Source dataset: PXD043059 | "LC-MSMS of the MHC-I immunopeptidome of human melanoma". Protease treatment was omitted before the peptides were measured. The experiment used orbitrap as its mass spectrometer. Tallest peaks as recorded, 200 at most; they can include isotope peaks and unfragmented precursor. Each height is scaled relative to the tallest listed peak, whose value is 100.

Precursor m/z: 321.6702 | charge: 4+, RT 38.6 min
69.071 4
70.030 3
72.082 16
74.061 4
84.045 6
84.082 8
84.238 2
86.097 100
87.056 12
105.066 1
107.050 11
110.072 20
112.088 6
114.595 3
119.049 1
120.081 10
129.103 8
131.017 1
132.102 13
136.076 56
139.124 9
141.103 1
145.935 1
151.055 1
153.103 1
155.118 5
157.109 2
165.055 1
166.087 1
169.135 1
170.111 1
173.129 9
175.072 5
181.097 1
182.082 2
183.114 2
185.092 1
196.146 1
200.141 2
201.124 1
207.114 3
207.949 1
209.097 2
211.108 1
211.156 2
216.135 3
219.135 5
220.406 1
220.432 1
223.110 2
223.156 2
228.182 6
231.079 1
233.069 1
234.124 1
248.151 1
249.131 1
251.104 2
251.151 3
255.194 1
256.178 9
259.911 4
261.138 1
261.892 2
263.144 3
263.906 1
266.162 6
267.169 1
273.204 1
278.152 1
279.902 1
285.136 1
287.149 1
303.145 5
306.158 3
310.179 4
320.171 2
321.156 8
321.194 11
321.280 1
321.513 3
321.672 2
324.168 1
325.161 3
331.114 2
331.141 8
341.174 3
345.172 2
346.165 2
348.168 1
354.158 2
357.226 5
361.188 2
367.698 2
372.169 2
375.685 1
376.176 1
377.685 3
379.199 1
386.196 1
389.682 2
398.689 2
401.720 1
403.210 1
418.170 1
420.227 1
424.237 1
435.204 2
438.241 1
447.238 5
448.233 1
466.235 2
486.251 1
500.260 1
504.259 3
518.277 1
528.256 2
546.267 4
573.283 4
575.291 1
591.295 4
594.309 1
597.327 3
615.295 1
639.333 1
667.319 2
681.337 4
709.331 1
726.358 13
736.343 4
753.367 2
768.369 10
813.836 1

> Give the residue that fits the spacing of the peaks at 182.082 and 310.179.
The interval measures 128.097 and matches lysine (K), residue mass 128.095.

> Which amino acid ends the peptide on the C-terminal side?
Y, that is, tyrosine.

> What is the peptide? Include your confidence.
- RVM(ox)TVSFHKY: firm, 99%

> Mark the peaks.
immonium V at 72.082 | immonium T at 74.061 | immonium K-NH3 at 84.082 | immonium H at 110.072 | immonium R-NH3 at 112.088 | immonium F at 120.081 | immonium Y at 136.076 | y1 at 182.082 | a2 at 228.182 | b2 at 256.178 | y2 at 310.179 | p^4 at 321.672 | y5^2 at 341.174 | int SFH-H2O at 354.158 | int SFH at 372.169 | b3-NH3 at 386.196 | b3 at 403.210 | y3 at 447.238 | b4-H2O at 486.251 | b4 at 504.259 | y4 at 594.309 | y5 at 681.337

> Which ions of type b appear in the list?
b2, b3 and b4.

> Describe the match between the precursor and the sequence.
Calculation gives m/z 321.6696, hence an error of +1.9 ppm.

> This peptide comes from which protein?
Histone deacetylase 1 (HDAC1, Q13547), residues 192 to 201; the same sequence is also encoded elsewhere (other genes: 2).

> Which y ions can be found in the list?
y1, y2, y3, y4 and y5.